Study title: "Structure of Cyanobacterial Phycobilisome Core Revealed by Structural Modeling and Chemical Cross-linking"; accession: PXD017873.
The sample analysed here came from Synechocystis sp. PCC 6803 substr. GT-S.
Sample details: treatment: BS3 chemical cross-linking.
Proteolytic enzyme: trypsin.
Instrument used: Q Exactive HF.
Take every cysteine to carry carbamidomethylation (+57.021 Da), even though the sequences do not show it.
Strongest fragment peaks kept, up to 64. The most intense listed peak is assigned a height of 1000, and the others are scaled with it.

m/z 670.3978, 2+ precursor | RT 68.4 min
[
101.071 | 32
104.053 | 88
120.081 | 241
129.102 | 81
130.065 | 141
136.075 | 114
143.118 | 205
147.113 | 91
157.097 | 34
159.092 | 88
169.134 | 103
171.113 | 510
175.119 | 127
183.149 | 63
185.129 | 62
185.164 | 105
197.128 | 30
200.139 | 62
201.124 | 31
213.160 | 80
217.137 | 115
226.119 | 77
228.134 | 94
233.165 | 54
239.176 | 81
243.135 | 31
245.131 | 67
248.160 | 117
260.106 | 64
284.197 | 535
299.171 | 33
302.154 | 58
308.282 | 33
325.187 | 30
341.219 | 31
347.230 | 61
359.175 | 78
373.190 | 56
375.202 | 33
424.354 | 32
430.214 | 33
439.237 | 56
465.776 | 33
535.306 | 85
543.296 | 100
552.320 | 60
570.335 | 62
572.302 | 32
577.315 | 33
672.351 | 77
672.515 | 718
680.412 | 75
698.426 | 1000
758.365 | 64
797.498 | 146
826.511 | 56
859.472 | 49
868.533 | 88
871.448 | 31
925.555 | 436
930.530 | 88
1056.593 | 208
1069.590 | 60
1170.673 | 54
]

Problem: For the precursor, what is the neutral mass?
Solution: 1338.781 Da, calculated as (m/z − 1.00728) × 2.

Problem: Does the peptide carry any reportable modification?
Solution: No reportable modification.

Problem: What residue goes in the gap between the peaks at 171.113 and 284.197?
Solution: The spacing comes out at 113.084. That corresponds to leucine or isoleucine (L/I), residue mass 113.084.

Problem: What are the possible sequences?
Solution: AVLMGAVPPLMLK, very strong

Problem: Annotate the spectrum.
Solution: y6 = 698.426 | b3 = 284.197 | b2 = 171.113 | y9 = 925.555 | y10 = 1056.593 | a2 = 143.118 | y7 = 797.498 | LM-28 internal = 217.137 | VL-28 internal = 185.164 | VP-28 internal = 169.134 | b6 = 543.296 | GAV internal = 228.134 | y1 = 147.113 | y8 = 868.533 | M immonium = 104.053 | y1-18 = 129.102 | VL internal = 213.160 | MGAV internal = 359.175 | LM internal = 245.131 | MGA internal = 260.106 | PPLML internal = 552.320 | LMG internal = 302.154 | LMGA internal = 373.190 | PPLM internal = 439.237 | VP internal = 197.128 | GAVP internal = 325.187

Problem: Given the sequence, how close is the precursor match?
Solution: The calculated m/z is 670.3956, so the error is +3.2 ppm.

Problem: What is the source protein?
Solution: Non-heme chloroperoxidase (sll5080, Q6ZEQ0), residues 116 to 128.

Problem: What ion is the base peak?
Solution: m/z: 698.426 | Ion: y6 | Description: the last 6 residues (PPLMLK), charge 1+